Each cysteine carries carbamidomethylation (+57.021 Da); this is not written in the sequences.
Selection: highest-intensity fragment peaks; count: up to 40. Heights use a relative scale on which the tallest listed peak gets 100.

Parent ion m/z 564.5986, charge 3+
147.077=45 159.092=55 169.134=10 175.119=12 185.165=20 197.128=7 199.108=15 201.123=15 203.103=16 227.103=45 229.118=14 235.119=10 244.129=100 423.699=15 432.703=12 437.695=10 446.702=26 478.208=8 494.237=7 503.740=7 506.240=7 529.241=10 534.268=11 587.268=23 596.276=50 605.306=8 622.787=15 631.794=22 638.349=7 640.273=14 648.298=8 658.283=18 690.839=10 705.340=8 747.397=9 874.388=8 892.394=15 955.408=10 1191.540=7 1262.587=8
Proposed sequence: EVYHEPHIADAWPQ
Match probability: 0.99
Close rivals: none close
PTMs: none; Precursor mass error: +0.0 ppm; From protein: Multifunctional procollagen lysine hydroxylase and glycosyltransferase LH3 (Plod3, Q9R0E1); Neutral mass: 1690.774 Da; Stretches of unproven order: E1-V2, Y3-H4, P6-H7, I8-D10
Explained peaks:
147.077,y1
244.129,y2
229.118,b2
529.241,b4
658.283,b5
892.394,b7
446.702,b7^2
1191.540,b10
596.276,b10^2
1262.587,b11
631.794,b11^2
227.103,y2-NH3
640.273,b5-H2O
874.388,b7-H2O
437.695,b7-H2O^2
494.237,b8-H2O^2
587.268,b10-H2O^2
622.787,b11-H2O^2
201.123,a2
235.119,internal-PH
534.268,internal-PHIAD
605.306,internal-PHIADA
159.092,immonium W

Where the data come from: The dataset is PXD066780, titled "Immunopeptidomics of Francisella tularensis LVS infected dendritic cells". Protease: none. The instrument in this experiment was Q Exactive.